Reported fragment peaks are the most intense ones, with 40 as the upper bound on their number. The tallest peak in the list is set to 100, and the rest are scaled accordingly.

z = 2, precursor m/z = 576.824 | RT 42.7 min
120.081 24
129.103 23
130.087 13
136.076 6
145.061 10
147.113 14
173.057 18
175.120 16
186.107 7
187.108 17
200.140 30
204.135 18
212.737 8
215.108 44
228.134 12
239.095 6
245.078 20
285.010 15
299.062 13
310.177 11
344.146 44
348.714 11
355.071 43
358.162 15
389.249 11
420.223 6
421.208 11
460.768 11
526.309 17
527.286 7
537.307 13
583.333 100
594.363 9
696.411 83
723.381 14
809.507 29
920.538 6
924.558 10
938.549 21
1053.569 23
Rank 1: VDELLGHLTR
Match probability: 99%
Formula: C50H85N15O16 | Calculated monoisotopic mass: 1151.6299 Da | Explained intensity: 53% | Source protein: Chromosomal replication initiator protein DnaA (dnaA, Q57G10) | Species: Brucella abortus | Observed mass: 1151.633 Da | Residues the ladder does not order: L8-T9
Ion assignments:
120.081 24 unassigned
129.103 23 unassigned
130.087 13 unassigned
136.076 6 unassigned
145.061 10 unassigned
147.113 14 unassigned
173.057 18 unassigned
175.120 16 y1+
186.107 7 unassigned
187.108 17 a2+
200.140 30 unassigned
204.135 18 unassigned
212.737 8 unassigned
215.108 44 unassigned
228.134 12 unassigned
239.095 6 unassigned
245.078 20 int. DE
285.010 15 unassigned
299.062 13 unassigned
310.177 11 unassigned
344.146 44 b3+
348.714 11 y6++
355.071 43 unassigned
358.162 15 int. DEL
389.249 11 y3+
420.223 6 unassigned
421.208 11 unassigned
460.768 11 y8-H2O++
526.309 17 y4+
527.286 7 y9++
537.307 13 unassigned
583.333 100 y5+
594.363 9 unassigned
696.411 83 y6+
723.381 14 unassigned
809.507 29 y7+
920.538 6 y8-H2O+
924.558 10 unassigned
938.549 21 y8+
1053.569 23 y9+

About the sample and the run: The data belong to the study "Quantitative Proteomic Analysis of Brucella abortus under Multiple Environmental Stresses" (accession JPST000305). The sample was prepared from Brucella abortus. The sample: strain: 104-M; material: cells. Proteolytic enzyme: trypsin. The measurements were made on Q Exactive.